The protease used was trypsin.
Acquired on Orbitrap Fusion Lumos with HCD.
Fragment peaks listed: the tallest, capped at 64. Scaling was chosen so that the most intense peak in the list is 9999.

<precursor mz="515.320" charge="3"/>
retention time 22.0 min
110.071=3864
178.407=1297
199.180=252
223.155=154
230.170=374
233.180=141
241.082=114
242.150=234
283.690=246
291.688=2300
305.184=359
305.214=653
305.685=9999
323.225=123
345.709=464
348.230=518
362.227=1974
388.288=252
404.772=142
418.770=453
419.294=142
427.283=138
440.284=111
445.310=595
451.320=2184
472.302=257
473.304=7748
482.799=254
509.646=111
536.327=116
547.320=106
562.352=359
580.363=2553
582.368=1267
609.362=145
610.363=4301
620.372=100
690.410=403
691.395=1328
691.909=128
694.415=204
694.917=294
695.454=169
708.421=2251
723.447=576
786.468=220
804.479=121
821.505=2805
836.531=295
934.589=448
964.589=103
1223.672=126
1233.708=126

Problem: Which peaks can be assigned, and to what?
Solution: y1 +K(tmtpro) at 451.320 | y2 +E at 580.363 | y3 +Q at 708.421 | y4 +L at 821.505 | y5 +I at 934.589 | y6 2+ +H at 536.327 | b2 +(tmtpro)-PA at 473.304 | b3 +H at 610.363 | b3 2+ at 305.685 | b4 +I at 723.447 | b4 2+ at 362.227 | b5 +L at 836.531 | b5 2+ at 418.770 | b6 +Q at 964.589 | b6 2+ at 482.799 | b7 2+ +E at 547.320 | y2-H2O at 562.352 | y3-H2O at 690.410 | y3-NH3 at 691.395 | y3-H2O 2+ at 345.709 | y4-NH3 at 804.479 | a2 at 445.310 | a3 at 582.368 | a4 at 695.454 | parent-NH3 3+ at 509.646 | internal-LQ at 242.150 | Imm-H at 110.071 | intact tag at 305.214

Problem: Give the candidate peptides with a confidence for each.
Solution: {"(tmtpro)-PAHILQEK(tmtpro)": "very strong, 99%"}

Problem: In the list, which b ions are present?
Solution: b2, b3, b4, b5, b6 and b7.

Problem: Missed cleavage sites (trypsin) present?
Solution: None were missed.

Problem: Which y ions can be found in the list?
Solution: y1, y2, y3, y4, y5 and y6.